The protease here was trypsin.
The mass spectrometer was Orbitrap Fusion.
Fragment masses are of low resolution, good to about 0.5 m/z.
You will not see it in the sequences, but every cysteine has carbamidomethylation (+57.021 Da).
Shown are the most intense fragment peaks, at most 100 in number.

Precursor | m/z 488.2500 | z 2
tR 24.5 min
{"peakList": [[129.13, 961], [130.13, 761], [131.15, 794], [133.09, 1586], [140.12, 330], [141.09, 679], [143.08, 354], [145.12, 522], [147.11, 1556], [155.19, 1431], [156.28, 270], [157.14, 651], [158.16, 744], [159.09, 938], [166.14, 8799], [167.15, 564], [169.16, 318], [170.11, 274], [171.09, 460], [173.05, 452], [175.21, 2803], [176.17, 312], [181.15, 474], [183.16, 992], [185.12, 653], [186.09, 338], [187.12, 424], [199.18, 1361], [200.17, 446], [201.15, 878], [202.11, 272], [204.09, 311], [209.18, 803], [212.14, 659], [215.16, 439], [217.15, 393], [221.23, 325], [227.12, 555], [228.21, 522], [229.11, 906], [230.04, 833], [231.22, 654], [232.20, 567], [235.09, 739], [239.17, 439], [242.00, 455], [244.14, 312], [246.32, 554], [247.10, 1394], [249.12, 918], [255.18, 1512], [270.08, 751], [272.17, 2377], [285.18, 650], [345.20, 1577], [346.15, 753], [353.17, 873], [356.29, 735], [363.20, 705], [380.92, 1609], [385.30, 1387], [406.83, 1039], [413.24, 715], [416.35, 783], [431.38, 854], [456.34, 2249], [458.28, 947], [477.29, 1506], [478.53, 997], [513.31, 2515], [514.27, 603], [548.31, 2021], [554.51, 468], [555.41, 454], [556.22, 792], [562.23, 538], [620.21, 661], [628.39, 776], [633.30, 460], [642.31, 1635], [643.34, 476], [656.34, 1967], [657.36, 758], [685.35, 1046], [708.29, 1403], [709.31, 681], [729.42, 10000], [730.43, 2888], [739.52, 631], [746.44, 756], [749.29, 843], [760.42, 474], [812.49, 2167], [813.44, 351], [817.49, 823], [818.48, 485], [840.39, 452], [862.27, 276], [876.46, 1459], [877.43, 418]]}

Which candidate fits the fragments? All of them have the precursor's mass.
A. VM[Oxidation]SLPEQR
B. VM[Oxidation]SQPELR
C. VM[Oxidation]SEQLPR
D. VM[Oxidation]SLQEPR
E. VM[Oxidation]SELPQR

Option C, VM[Oxidation]SEQLPR. Matched b and y fragment ions: 5 for A, 6 for B, 8 for C, 6 for D and 6 for E.

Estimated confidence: firm, 99%
Explained peaks: 157.14 -> y(1)-H2O; 175.21 -> y(1); 229.11 -> b(2)-H2O; 247.10 -> b(2); 255.18 -> y(2)-NH3; 272.17 -> y(2); 385.30 -> y(3); 513.31 -> y(4); 514.27 -> y(4) isotope; 642.31 -> y(5); 643.34 -> y(5) isotope; 729.42 -> y(6); 730.43 -> y(6) isotope; 876.46 -> y(7); 877.43 -> y(7) isotope